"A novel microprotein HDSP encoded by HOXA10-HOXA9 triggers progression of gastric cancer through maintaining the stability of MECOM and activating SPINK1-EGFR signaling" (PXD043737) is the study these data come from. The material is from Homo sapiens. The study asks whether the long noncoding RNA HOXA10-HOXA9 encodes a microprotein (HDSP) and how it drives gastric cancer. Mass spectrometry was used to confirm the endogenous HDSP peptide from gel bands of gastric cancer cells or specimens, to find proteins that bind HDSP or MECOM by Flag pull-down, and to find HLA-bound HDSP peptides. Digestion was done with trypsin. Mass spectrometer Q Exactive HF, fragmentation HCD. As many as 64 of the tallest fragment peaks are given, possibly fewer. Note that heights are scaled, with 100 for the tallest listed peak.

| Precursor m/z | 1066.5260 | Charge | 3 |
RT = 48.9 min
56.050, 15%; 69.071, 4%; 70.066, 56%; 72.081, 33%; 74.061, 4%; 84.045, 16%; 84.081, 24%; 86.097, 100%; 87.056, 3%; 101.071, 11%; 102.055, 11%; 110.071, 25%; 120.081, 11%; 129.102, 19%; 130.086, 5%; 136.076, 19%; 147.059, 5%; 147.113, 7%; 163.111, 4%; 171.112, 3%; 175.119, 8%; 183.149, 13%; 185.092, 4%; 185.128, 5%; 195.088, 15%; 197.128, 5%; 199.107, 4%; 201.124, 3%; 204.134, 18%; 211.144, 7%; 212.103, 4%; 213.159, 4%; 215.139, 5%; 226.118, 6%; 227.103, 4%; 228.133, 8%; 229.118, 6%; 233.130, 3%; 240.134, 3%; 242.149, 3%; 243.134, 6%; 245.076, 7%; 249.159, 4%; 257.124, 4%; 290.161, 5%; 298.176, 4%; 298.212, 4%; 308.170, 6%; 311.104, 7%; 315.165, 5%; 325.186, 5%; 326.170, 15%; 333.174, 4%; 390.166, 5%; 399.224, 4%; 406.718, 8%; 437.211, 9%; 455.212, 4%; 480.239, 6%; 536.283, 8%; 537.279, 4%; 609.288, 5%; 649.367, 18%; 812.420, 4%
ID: HGLEVIYM[Oxidation]IEPIDEYC[Propionamide]VQQLKEFEGK - 90%
Molecular formula: C144H221N33O45S2; Calculated mass: 3196.5461 Da; Share of listed intensity explained: 87%; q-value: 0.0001; Protein: Heat shock protein HSP 90-alpha (HSP90AA1, P07900); Neutral mass: 3196.556 Da
Ion assignments: 86.097: imm(L/I), 70.066: imm(P), 72.081: imm(V), 110.071: imm(H), 84.081: imm(K-NH3), 136.076: imm(Y), 129.102: y1-H2O, 649.367: b6, 204.134: y2, 84.045: imm(E-H2O), 195.088: b2, 326.170: int(PID), 183.149: int(PI-CO), 120.081: imm(F), 102.055: imm(E), 101.071: imm(Q), 437.211: b4, 406.718: b7++, 536.283: b5, 228.133: int(VQ), 245.076: int(DE), 311.104: int(YM[Oxidation]), 147.113: y1, 211.144: int(PI), 308.170: b3, 480.239: y4, 243.134: int(LE), 229.118: int(EV), 215.139: int(LE-CO), 315.165: y3-H2O, 325.186: b6++, 290.161: b3-H2O, 609.288: y5, 130.086: y1-NH3, 390.166: int(M[Oxidation]IE), 455.212: int(EPID), 74.061: y1++, 227.103: int(EP), 812.420: b7, 399.224: int(GLEV), 199.107: int(EP-CO), 213.159: int(VI), 333.174: y3, 257.124: int(QQ), 201.124: int(EV-CO), 171.112: int(GL), 242.149: int(QL)